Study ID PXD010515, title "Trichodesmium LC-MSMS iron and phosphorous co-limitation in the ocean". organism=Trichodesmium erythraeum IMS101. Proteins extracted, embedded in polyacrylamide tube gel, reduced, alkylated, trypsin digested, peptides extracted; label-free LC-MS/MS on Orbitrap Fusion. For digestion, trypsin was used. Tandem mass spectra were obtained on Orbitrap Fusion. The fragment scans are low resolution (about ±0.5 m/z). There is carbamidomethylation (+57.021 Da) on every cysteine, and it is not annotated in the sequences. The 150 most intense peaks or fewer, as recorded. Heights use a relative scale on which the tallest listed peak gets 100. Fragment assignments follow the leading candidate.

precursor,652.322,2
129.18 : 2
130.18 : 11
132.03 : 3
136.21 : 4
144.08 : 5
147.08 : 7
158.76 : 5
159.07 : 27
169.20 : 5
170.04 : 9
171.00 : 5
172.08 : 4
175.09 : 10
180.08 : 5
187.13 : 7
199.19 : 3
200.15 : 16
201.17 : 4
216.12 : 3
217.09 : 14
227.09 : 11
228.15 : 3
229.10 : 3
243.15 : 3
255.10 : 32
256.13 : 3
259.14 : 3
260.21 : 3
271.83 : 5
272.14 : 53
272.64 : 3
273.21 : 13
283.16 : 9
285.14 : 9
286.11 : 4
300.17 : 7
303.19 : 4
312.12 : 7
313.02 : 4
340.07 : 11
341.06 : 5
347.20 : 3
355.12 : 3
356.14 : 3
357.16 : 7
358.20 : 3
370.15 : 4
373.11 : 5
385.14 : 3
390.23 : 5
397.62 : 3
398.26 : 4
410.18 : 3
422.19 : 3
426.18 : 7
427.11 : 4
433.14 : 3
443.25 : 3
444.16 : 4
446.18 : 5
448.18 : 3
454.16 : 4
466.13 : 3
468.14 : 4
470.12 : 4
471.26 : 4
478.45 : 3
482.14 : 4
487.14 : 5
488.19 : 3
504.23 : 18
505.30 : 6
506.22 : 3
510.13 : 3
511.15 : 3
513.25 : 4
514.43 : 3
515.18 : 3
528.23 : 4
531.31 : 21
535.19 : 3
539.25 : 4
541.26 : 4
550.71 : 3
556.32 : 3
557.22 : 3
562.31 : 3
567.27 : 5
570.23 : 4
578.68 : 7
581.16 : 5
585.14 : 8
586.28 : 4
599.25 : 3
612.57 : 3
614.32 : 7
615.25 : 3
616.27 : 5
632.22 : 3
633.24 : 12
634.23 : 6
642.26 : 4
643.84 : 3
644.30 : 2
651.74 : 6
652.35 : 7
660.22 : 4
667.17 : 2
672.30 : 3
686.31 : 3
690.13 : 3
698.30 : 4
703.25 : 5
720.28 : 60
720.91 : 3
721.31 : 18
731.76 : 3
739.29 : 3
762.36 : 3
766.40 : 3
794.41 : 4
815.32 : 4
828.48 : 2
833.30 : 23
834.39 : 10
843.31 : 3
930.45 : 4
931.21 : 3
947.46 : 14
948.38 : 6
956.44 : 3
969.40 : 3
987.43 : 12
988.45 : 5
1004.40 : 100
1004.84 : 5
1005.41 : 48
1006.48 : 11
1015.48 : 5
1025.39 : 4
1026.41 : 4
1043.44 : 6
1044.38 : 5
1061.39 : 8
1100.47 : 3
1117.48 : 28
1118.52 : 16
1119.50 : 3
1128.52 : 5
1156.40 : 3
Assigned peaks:
175.09,y1
303.19,y2
390.23,y3
504.23,y4
633.24,y5
720.28,y6
833.30,y7
947.46,y8
1004.40,y9
1117.48,y10
300.17,b2
357.16,b3
471.26,b4
285.14,y2-H2O
373.11,y3-NH3
487.14,y4-NH3
703.25,y6-NH3
815.32,y7-H2O
987.43,y9-NH3
1100.47,y10-NH3
454.16,b4-NH3
567.27,b5-NH3
272.14,a2
505.30,y4 M+1
634.23,y5 M+1
834.39,y7 M+1
948.38,y8 M+1
988.45,y9-NH3 M+1
1118.52,y10 M+1
Ranked matches: {"WLGNLSENSQR": "high"}
Modifications: none
Chemical formula: C55H86N18O19
Calculated monoisotopic mass: 1302.6317 Da
Intensity explained: 40%
Bonds covered: 10 of 10
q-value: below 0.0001
Protein match: Extracellular solute-binding protein, family 3 (Tery_4514, Q10W75)
Residues: 268-278
Protein's organism: Trichodesmium erythraeum